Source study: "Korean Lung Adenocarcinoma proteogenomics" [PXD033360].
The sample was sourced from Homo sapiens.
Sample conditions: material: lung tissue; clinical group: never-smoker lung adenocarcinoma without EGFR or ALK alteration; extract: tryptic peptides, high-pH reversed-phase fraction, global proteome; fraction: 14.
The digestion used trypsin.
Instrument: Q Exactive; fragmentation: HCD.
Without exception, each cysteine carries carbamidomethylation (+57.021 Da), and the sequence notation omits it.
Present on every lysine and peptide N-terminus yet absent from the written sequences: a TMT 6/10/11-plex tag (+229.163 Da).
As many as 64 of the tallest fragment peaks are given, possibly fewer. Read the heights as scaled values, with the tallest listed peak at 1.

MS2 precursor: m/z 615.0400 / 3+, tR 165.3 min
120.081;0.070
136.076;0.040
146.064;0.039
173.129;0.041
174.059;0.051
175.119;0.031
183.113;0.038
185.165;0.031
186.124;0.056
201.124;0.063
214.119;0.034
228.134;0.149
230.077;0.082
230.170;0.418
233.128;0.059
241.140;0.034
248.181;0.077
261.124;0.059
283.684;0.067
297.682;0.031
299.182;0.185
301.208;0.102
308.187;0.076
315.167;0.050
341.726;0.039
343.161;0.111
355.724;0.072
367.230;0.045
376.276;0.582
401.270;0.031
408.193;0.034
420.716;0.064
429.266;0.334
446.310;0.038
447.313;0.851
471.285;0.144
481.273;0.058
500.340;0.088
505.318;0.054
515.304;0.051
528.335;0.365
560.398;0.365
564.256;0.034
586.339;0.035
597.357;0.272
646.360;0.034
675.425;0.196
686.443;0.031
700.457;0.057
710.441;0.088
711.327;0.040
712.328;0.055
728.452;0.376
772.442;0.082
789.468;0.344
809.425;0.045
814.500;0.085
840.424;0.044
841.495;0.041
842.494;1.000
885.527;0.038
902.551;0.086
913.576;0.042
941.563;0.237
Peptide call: AQVSLNVLNDLAK
Confidence: confident, 99%
Formula: C76[13C]8H145N19[15N]2O24 | Monoisotopic mass: 1842.0980 Da | Matched intensity: 78% | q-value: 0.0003 | From protein: Utrophin (UTRN, P46939) | Location: 930-942 | Organism: Homo sapiens
Fragment annotation: b6 = 842.494, y2 = 447.313, y1 = 376.276, whole tag = 230.170, b5 = 728.452, y3 = 560.398, b3 = 528.335, y5 = 789.468, b2 = 429.266, b4-H2O = 597.357, b7 = 941.563, y4 = 675.425, internal QV = 228.134, internal LND = 343.161, b1 = 301.208, a3 = 500.340, b5-H2O = 710.441, y6 = 902.551, a6 = 814.500, internal ND = 230.077, y5-NH3 = 772.442, internal SL = 201.124, a5 = 700.457, internal NV-CO = 186.124, internal QVS = 315.167, internal SL-CO = 173.129, y6-NH3 = 885.527, internal SL-H2O = 183.113, internal NV = 214.119, a2 = 401.270